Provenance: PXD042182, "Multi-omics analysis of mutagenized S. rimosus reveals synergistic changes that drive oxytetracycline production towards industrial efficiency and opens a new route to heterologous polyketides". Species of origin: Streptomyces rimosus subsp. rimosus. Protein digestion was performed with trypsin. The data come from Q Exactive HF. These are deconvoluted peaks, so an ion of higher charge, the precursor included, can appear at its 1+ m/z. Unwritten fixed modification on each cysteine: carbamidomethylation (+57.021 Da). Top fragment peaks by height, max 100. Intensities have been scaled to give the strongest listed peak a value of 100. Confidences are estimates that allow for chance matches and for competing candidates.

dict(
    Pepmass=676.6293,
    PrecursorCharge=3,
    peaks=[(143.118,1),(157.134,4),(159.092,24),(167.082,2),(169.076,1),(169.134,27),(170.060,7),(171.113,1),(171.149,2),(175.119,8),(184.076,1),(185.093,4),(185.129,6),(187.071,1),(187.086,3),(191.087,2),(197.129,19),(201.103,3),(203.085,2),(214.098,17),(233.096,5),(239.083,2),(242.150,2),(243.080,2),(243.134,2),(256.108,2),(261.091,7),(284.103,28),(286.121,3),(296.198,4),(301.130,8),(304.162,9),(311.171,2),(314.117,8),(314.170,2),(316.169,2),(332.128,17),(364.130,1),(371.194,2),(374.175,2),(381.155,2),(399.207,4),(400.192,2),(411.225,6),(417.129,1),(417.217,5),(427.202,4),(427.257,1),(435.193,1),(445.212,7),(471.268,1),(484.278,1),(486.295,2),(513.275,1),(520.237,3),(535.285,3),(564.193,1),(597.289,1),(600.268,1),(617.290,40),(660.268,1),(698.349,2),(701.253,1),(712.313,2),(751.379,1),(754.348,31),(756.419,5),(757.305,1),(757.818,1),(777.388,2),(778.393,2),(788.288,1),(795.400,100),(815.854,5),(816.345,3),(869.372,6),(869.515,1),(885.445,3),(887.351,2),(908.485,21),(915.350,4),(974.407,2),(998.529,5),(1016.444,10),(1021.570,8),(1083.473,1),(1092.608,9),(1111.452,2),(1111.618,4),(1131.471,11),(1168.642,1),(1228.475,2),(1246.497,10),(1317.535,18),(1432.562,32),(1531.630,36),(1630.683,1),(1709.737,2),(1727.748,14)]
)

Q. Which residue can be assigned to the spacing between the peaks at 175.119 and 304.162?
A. Gap 129.043: glutamate (E), residue mass 129.043.

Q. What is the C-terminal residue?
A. R, arginine.

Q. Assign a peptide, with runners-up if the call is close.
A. WNPVVDADDFDHPSEER
Match confidence: secure, 99%

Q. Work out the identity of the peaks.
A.
imm. W: 159.092
int PS-H2O: 167.082
int PV-CO: 169.134
y1: 175.119
int PS: 185.093
int DA: 187.071
int PV: 197.129
b2-NH3: 284.103
int PVV: 296.198
b2: 301.130
y2: 304.162
int NPV: 311.171
int VVD: 314.170
b3-NH3: 381.155
int PVVD: 411.225
y7++: 435.193
y4: 520.237
int PVVDAD: 597.289
y5-NH3: 600.268
y5: 617.290
y6: 754.348
y14++: 815.854
y7: 869.372
y8: 1016.444
y9: 1131.471
y10: 1246.497
y11: 1317.535
y12: 1432.562
y13: 1531.630
y15-H2O: 1709.737
y15: 1727.748